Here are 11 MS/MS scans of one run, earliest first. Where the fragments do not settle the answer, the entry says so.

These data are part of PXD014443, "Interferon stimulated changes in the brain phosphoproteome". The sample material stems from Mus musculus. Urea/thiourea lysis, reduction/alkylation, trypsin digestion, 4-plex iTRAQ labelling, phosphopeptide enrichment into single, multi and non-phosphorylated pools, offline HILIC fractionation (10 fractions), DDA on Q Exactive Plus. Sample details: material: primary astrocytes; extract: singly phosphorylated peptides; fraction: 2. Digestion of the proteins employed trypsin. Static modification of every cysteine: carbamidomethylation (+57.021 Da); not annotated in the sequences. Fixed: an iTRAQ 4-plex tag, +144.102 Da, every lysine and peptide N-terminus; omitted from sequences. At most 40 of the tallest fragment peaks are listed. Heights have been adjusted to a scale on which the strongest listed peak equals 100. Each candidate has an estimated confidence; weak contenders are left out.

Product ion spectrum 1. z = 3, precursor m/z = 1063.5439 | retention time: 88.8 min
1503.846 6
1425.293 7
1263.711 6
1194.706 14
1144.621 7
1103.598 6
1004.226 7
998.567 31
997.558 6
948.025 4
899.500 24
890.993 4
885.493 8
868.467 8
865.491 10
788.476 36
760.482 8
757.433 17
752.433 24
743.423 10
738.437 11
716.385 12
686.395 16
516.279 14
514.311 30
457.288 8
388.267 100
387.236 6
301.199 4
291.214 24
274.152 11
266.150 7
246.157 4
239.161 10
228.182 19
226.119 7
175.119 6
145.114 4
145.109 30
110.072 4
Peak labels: y1 +K 291.214 | y2 +P 388.267 | b1 +E 274.152 | b2 +L 387.236 | b3 +E 516.279 | b4 +K 788.476 | b7 +PMQ 1144.621 | b9 +SK 1503.846 | b9(2+) 752.433 | y3-H3PO4 457.288 | y4-H3PO4 514.311 | y6-H3PO4 686.395 | y7-H3PO4 757.433 | y8-H3PO4 885.493 | y11-H3PO4 1194.706 | b6-H2O 998.567 | b9-H2O(2+) 743.423 | b12-H3PO4(2+) 899.500 | b13-H3PO4(2+) 948.025 | b14-H3PO4(2+) 997.558 | a1 246.157 | a4 760.482 | int(PQ) 226.119 | int(PMQSK) 716.385 | intact tag 145.109
Leading candidate: ELEKPMQSKPQS[Phospho]PVIQATAGS[Phospho]PK at M+1
Chance of being right: 0.95
Other contenders: -
PTMs: phosphorylation on S12 and phosphorylation on S21

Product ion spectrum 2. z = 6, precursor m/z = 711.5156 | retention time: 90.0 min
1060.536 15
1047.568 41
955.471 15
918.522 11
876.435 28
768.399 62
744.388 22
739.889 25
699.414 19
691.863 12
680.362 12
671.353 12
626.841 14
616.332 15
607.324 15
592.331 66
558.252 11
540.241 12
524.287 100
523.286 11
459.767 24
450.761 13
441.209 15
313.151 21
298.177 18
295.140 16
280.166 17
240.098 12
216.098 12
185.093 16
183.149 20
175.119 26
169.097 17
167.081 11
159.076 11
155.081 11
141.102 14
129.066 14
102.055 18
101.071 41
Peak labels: y1 +R 175.119 | y7 699.414 | y12(2+) 592.331 | b6 918.522 | b6(2+) 459.767 | b7 +E 1047.568 | b7(2+) 524.287 | b9(2+) +PS 616.332 | b10(2+) +Q 680.362 | b11(2+) +Q 744.388 | y13-H3PO4(2+) 626.841 | y15-H3PO4(2+) 739.889 | y16-H3PO4(2+) 768.399 | y18-H3PO4(2+) 876.435 | y20-H3PO4(2+) 955.471 | y22-H3PO4(2+) 1060.536 | b6-H2O(2+) 450.761 | b9-H2O(2+) 607.324 | b10-H2O(2+) 671.353 | int(GA) 129.066 | int(PA-CO) 141.102 | int(GP) 155.081 | int(AS) 159.076 | int(PS-H2O) 167.081 | int(PA) 169.097 | int(PS) 185.093 | int(SQ) 216.098 | int(SPL-H2O) 280.166 | int(PSQ-H2O) 295.140 | int(SPL) 298.177 | int(PSQ) 313.151 | int(PSQQ) 441.209 | immonium Q 101.071 | immonium E 102.055
Leading candidate: KANSTQEPSQQPASSGASPLSASEGPES[Phospho]PGSSRPSVAGLR at M+2
Chance of being right: 0.90
Other contenders: -
PTMs: phosphorylation on S28

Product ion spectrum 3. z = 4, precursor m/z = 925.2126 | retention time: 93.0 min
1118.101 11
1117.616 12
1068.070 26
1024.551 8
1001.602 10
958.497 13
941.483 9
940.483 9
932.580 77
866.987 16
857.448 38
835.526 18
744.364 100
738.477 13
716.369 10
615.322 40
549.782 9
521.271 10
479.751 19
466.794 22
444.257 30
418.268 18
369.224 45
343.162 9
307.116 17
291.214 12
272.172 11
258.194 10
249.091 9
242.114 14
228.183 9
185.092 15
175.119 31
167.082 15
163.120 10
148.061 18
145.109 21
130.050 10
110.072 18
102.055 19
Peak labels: y1 +R 175.119 | y2 +P 272.172 | y3 +P 369.224 | y5 +PK 738.477 | y6 +P 835.526 | y6(2+) 418.268 | y7 +P 932.580 | y7(2+) 466.794 | b1 +I 258.194 | b3 +AD 444.257 | b5 +GN 615.322 | b6 +E 744.364 | b7 +I 857.448 | b8 +T 958.497 | y8-H3PO4 1001.602 | y13-H3PO4(2+) 866.987 | y16-H3PO4(2+) 1024.551 | y17-H3PO4(2+) 1068.070 | b8-H2O 940.483 | a6 716.369 | int(TM[Oxidation]) 249.091 | immonium E 102.055 | intact tag 145.109 | b8-H2O iso1 941.483
Leading candidate: IADGNEITTGTM[Oxidation]VSSIDSEKQDS[Phospho]PPPKPPR at M+2
Chance of being right: 0.95
Other contenders: -
PTMs: oxidation on M12 and phosphorylation on S23

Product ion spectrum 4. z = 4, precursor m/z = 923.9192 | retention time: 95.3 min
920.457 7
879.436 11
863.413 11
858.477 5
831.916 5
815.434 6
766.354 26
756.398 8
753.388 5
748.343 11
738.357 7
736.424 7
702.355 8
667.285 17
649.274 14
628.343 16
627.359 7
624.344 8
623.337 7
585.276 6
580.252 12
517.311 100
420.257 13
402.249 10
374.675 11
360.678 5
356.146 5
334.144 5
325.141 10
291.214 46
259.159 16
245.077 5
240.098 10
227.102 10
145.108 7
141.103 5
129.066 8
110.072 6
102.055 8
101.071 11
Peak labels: y1 +K 291.214 | y2 +E 420.257 | y3 +P 517.311 | y3(2+) 259.159 | b5 580.252 | b6 +S 667.285 | b7 +V 766.354 | b8 +I 879.436 | b16(2+) 863.413 | y2-H2O 402.249 | y4-H2O 627.359 | y4-NH3 628.343 | y5-NH3 756.398 | b6-H2O 649.274 | b7-CH4SO 702.355 | b7-H2O 748.343 | b8-CH4SO 815.434 | a7 738.357 | int(PE) 227.102 | int(ED) 245.077 | int(M[Oxidation]SV) 334.144 | int(PEE) 356.146 | immonium Q 101.071 | immonium E 102.055 | intact tag 145.108
Leading candidate: SGSGM[Oxidation]SVISSSSVDQRLPEEPS[Phospho]SEDEQQPEK at M+2
Chance of being right: 0.35
Other contenders: SGSGM[Oxidation]SVISSSSVDQRLPEEPSS[Phospho]EDEQQPEK at M+2 - 0.30; SGSGM[Oxidation]SVISS[Phospho]SSVDQRLPEEPSSEDEQQPEK at M+2 - 0.05; SGSGM[Oxidation]SVIS[Phospho]SSSVDQRLPEEPSSEDEQQPEK at M+2 - 0.05
Too few site-determining ions to place the modification firmly.

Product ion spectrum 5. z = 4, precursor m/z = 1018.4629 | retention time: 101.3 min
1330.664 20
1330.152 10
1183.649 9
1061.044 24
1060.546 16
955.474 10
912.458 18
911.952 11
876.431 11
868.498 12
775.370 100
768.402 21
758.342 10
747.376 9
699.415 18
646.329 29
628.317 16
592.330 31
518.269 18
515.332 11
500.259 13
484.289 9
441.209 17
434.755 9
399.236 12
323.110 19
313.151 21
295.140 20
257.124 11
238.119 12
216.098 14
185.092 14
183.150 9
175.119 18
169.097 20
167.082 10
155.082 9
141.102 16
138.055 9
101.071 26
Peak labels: y1 +R 175.119 | y5 515.332 | y7 +PS 699.415 | y12 1183.649 | y12(2+) 592.330 | b4 518.269 | b5 +Q 646.329 | b6 +E 775.370 | y4-NH3 399.236 | y16-H3PO4(2+) 768.402 | y18-H3PO4(2+) 876.431 | y19-H3PO4(2+) 911.952 | y20-H3PO4(2+) 955.474 | y22-H3PO4(2+) 1060.546 | b4-H2O 500.259 | b5-H2O 628.317 | b6-NH3 758.342 | a6 747.376 | int(PA-CO) 141.102 | int(GP) 155.082 | int(PS-H2O) 167.082 | int(PA) 169.097 | int(PS) 185.092 | int(SQ) 216.098 | int(QQ) 257.124 | int(PSQ-H2O) 295.140 | int(PSQ) 313.151 | int(PSQQ) 441.209 | immonium Q 101.071 | y19-H3PO4(2+) iso1 912.458 | y22-H3PO4(2+) iso1 1061.044
Leading candidate: ANSTQEPSQQPASSGAS[Phospho]PLSASEGPES[Phospho]PGSSRPSVAGLR at M+1
Chance of being right: 0.45
Other contenders: ANSTQEPS[Phospho]QQPASSGASPLSASEGPES[Phospho]PGSSRPSVAGLR at M+1 - 0.20; ANSTQEPSQQPAS[Phospho]SGASPLSASEGPES[Phospho]PGSSRPSVAGLR at M+1 - 0.10; ANSTQEPSQQPASS[Phospho]GASPLSASEGPES[Phospho]PGSSRPSVAGLR at M+1 - 0.10
Too few site-determining ions to place the modification firmly.

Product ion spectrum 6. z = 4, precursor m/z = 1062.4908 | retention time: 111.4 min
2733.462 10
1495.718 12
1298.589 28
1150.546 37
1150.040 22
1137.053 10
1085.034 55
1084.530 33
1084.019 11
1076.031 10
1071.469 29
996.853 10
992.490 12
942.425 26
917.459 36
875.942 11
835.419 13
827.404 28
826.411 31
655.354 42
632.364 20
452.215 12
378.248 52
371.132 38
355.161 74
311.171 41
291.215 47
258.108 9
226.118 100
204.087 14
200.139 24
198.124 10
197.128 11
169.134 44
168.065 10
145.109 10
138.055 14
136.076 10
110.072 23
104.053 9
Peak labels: y1 +K 291.215 | y2 +S 378.248 | y4 +NY 655.354 | y6 +GD 827.404 | y7 +D 942.425 | y8 +E 1071.469 | y10 +NI 1298.589 | b4-H3PO4 632.364 | b8-H3PO4 992.490 | b12-H3PO4(2+) 826.411 | b13-H3PO4(2+) 875.942 | b17-H3PO4(2+) 1084.530 | b18-H3PO4(2+) 1150.040 | int(PVN) 311.171 | int(PQE) 355.161 | int(PQEP) 452.215 | immonium M 104.053 | immonium Y 136.076 | intact tag 145.109 | b17-H3PO4(2+) iso1 1085.034 | b18-H3PO4(2+) iso1 1150.546
Leading candidate: RYVS[Phospho]SDGTEKEEVTMQGMPQEPVNIEDGDNYSK at M+2
Chance of being right: 0.35
Other contenders: RYVSSDGT[Phospho]EKEEVTMQGMPQEPVNIEDGDNYSK at M+2 - 0.25; RYVSS[Phospho]DGTEKEEVTMQGMPQEPVNIEDGDNYSK at M+2 - 0.25
Too few site-determining ions to place the modification firmly.

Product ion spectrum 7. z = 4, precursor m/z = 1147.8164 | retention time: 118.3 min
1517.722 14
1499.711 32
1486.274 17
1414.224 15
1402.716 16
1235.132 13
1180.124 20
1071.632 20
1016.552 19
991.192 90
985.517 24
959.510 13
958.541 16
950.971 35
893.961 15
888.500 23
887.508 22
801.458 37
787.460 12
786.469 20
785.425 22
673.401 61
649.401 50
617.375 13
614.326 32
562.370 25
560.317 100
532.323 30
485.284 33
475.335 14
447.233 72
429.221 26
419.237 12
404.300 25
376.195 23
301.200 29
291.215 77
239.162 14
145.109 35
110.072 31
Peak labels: y1 +K 291.215 | y2 +L 404.300 | y3 +A 475.335 | y4 +S 562.370 | y5 +S 649.401 | y7 +TH 887.508 | y8 +A 958.541 | y9 +L 1071.632 | y12 +SED 1402.716 | y15(2+) +KQD 959.510 | y23(2+) 1486.274 | y23(3+) 991.192 | b3 +SGS 376.195 | b4 +A 447.233 | b5 +L 560.317 | b6 +L 673.401 | b7 +Q 801.458 | b8 +S 888.500 | b9 +Q 1016.552 | y20-H2O(2+) 1235.132 | b4-H2O 429.221 | b14-H3PO4 1517.722 | a4 419.237 | a5 532.323 | int(DPK) 485.284 | int(EDPK) 614.326 | immonium H 110.072 | intact tag 145.109
Leading candidate: SGSALLQSQSS[Phospho]TEDPKDEPTELKQDSEDLATHSSALK at M+2
Chance of being right: 0.40
Other contenders: SGSALLQSQS[Phospho]STEDPKDEPTELKQDSEDLATHSSALK at M+2 - 0.25; SGSALLQSQSST[Phospho]EDPKDEPTELKQDSEDLATHSSALK at M+2 - 0.25
Too few site-determining ions to place the modification firmly.

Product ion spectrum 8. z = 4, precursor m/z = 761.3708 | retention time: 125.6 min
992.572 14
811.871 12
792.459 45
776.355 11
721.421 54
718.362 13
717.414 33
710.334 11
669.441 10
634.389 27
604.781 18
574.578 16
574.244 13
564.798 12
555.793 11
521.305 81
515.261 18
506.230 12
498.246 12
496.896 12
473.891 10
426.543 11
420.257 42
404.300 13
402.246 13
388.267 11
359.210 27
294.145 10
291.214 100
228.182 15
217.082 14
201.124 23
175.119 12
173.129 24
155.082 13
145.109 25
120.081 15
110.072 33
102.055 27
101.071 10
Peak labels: y1 +K 291.214 | y2 +E 420.257 | y3 +T 521.305 | y4 +L 634.389 | y5 +S 721.421 | y6 +A 792.459 | y8 +SL 992.572 | y2-H2O 402.246 | b5-H3PO4 717.414 | b5-H3PO4(2+) 359.210 | b7-H2O(2+) 498.246 | b13-H3PO4(2+) 776.355 | b14-H3PO4(2+) 811.871 | int(LS-CO) 173.129 | int(LS) 201.124 | int(SE) 217.082 | immonium E 102.055 | intact tag 145.109
Leading candidate: SSKGS[Phospho]PTGSS[Phospho]PNNASELSLASLTEK at M+1
Chance of being right: 0.35
Other contenders: SSKGS[Phospho]PT[Phospho]GSSPNNASELSLASLTEK at M+1 - 0.20; SSKGS[Phospho]PTGS[Phospho]SPNNASELSLASLTEK at M+1 - 0.10; S[Phospho]SKGSPTGSS[Phospho]PNNASELSLASLTEK at M+1 - 0.10
Too few site-determining ions to place the modification firmly.

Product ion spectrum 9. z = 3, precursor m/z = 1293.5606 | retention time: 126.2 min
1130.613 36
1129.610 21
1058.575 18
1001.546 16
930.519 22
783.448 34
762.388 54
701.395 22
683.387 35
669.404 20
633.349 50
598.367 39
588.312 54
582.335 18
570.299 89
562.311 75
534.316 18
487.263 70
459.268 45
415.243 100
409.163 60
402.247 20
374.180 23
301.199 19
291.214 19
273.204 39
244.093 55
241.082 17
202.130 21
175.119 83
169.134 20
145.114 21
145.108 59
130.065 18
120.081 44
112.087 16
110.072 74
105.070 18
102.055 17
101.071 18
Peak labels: y1 +R 175.119 | y3 +IN 402.247 | y5 +PV 598.367 | y6 +A 669.404 | y7 +N 783.448 | y8 +F 930.519 | y9 +A 1001.546 | y10 +G 1058.575 | y11 +A 1129.610 | b1 +G 202.130 | b2 +V 301.199 | b3 +N 415.243 | b4 +F 562.311 | b5 +A 633.349 | b6 +E 762.388 | a2 273.204 | a4 534.316 | immonium E 102.055 | immonium R-NH3 112.087 | immonium F 120.081 | intact tag 145.108 | y11 iso1 1130.613
Leading candidate: GVNFAEEPM[Oxidation]RS[Phospho]DSEN[Deamidated]GEEEEAAEAGAFNAPVINR at M+1
Chance of being right: 0.50
Other contenders: GVNFAEEPM[Oxidation]RSDS[Phospho]ENGEEEEAAEAGAFNAPVINR at M+2 - 0.20; GVNFAEEPM[Oxidation]RS[Phospho]DSENGEEEEAAEAGAFNAPVINR at M+2 - 0.15

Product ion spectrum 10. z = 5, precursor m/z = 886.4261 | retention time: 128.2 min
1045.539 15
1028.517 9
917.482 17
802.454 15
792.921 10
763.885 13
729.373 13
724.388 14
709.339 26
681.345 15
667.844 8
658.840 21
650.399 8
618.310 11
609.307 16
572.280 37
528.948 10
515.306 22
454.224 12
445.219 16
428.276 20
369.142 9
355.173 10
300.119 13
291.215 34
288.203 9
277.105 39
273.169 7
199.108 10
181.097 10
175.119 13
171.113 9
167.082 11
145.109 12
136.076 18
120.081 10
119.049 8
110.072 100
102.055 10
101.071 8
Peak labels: y1 +K 291.215 | y2 +H 428.276 | y3 +S 515.306 | y6 +SSL 802.454 | y7 +D 917.482 | y8 +Q 1045.539 | y12(2+) 729.373 | b1 +Q 273.169 | b4 +SPD 572.280 | b5 +H 709.339 | b5(2+) 355.173 | b7(2+) +PT 454.224 | b11(2+) 618.310 | b12(2+) +V 667.844 | b13(2+) +L 724.388 | b14(2+) +H 792.921 | b14(3+) 528.948 | y8-NH3 1028.517 | y13-H3PO4(2+) 763.885 | b7-H2O(2+) 445.219 | b11-H2O(2+) 609.307 | b12-H2O(2+) 658.840 | a5 681.345 | int(LG) 171.113 | int(PT-H2O) 181.097 | int(PT) 199.108 | int(SPD) 300.119 | immonium Q 101.071 | immonium E 102.055 | immonium H 110.072 | immonium Y 136.076 | intact tag 145.109
Leading candidate: QSPDHPTLGASVLHITENGPTEVDYS[Phospho]PSDIQDSSLSHK at M+1
Chance of being right: 0.70
Other contenders: QSPDHPTLGASVLHIT[Phospho]ENGPTEVDYSPSDIQDSSLSHK at M+1 - 0.05
Too few site-determining ions to place the modification firmly.

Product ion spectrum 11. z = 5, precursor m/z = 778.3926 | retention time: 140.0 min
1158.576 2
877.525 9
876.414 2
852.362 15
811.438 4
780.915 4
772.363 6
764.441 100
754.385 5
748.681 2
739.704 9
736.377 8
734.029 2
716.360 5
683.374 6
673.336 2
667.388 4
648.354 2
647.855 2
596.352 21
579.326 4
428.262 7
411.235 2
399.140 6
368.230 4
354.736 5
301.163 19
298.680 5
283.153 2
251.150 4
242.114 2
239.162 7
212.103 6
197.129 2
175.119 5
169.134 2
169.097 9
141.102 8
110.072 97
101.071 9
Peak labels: y1 +R 175.119 | y4 +PVG 428.262 | y6 +PA 596.352 | y6(2+) 298.680 | y7 +A 667.388 | y8 +P 764.441 | y9 +L 877.525 | b2 +SS[Phospho] 399.140 | b6 852.362 | b16(3+) 748.681 | b17(3+) +A 772.363 | y4-NH3 411.235 | y6-NH3 579.326 | b2-H3PO4 301.163 | b6-H3PO4 754.385 | b18-H3PO4(2+) 1158.576 | int(PA-CO) 141.102 | int(PA) 169.097 | int(PV-CO) 169.134 | int(PV) 197.129 | int(HL) 251.150 | immonium Q 101.071 | immonium H 110.072
Leading candidate: SS[Phospho]PQLDPLRKS[Phospho]PTMEQAVQTASAHLPAPAPVGR at M+2
Chance of being right: 0.45
Other contenders: S[Phospho]SPQLDPLRKS[Phospho]PTMEQAVQTASAHLPAPAPVGR at M+2 - 0.15; SS[Phospho]PQLDPLRKSPTMEQAVQTAS[Phospho]AHLPAPAPVGR at M+2 - 0.10; SS[Phospho]PQLDPLRKSPT[Phospho]MEQAVQTASAHLPAPAPVGR at M+2 - 0.05
Too few site-determining ions to place the modification firmly.